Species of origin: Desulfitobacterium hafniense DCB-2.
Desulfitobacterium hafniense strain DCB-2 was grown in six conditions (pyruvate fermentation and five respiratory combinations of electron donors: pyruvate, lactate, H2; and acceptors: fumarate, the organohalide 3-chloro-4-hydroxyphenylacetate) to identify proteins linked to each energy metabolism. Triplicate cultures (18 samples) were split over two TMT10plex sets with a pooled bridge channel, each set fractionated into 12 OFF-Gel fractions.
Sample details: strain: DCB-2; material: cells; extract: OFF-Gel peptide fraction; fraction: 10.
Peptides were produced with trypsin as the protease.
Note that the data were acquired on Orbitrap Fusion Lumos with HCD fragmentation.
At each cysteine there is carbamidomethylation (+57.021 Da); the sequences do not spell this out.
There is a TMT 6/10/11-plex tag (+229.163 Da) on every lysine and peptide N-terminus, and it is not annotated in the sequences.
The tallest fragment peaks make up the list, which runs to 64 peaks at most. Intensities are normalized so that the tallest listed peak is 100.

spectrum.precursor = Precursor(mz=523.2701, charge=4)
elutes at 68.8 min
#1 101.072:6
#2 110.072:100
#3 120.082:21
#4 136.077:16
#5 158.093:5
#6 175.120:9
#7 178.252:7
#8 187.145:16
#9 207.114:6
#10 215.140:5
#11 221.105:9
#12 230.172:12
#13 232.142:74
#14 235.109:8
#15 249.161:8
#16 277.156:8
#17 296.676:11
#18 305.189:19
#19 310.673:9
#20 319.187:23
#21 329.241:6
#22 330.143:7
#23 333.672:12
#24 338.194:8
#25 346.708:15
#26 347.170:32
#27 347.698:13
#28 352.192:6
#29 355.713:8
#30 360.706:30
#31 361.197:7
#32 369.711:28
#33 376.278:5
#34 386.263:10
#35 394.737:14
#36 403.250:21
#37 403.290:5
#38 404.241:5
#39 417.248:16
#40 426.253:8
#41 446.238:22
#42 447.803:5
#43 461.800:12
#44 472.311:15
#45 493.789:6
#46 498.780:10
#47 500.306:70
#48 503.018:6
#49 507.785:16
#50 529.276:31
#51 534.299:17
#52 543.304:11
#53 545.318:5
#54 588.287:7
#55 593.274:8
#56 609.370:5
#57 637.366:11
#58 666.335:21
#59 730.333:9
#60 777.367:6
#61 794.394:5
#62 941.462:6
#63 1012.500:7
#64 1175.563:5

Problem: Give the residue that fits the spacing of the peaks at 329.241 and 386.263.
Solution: Gap 57.022: glycine (G), residue mass 57.021.

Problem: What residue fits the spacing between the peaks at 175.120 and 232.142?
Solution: gap=57.022; residue=glycine (G); residue mass=57.021

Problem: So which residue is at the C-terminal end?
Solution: Residue: arginine (R).

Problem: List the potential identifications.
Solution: VGNHTIYAFQHM(+15.99)VN(+0.98)GR, almost certain, 98%

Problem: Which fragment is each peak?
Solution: y1 at 175.120 | y2 at 232.142 | y3 at 347.170 | y4 at 446.238 | y5 at 593.274 | y6 at 730.333 | b1 at 329.241 | b2 at 386.263 | b3 at 500.306 | b4 at 637.366 | b4++ at 319.187 | b5++ at 369.711 | b6++ at 426.253 | b7++ at 507.785 | b8++ at 543.304 | y1-NH3 at 158.093 | y3-NH3 at 330.143 | y5-CH4SO at 529.276 | y6-CH4SO at 666.335 | y7-CH4SO at 794.394 | y8-CH4SO at 941.462 | y9-CH4SO at 1012.500 | y10-CH4SO at 1175.563 | b4-NH3++ at 310.673 | b5-H2O++ at 360.706 | b5-NH3++ at 361.197 | b6-H2O++ at 417.248 | b7-H2O++ at 498.780 | b8-H2O++ at 534.299 | a3 at 472.311 | a4 at 609.370 | TI-CO internal at 187.145 | YA-CO internal at 207.114 | TI internal at 215.140 | YA internal at 235.109 | IY-CO internal at 249.161 | IY internal at 277.156 | imm(Q) at 101.072 | imm(H) at 110.072 | imm(F) at 120.082 | imm(Y) at 136.077 | intact tag at 230.172

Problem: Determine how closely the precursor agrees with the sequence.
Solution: The calculated m/z is 523.2664, so the error is +7.0 ppm.

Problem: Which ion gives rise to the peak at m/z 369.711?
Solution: The ion b5++ accounts for m/z 369.711: the first 5 residues (VGNHT), charge 2+.

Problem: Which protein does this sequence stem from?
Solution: Prokaryotic membrane lipoprotein lipid attachment site profile (Dhaf_0273, B8G0S2), residues 69 to 84.

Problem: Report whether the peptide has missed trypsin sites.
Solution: No.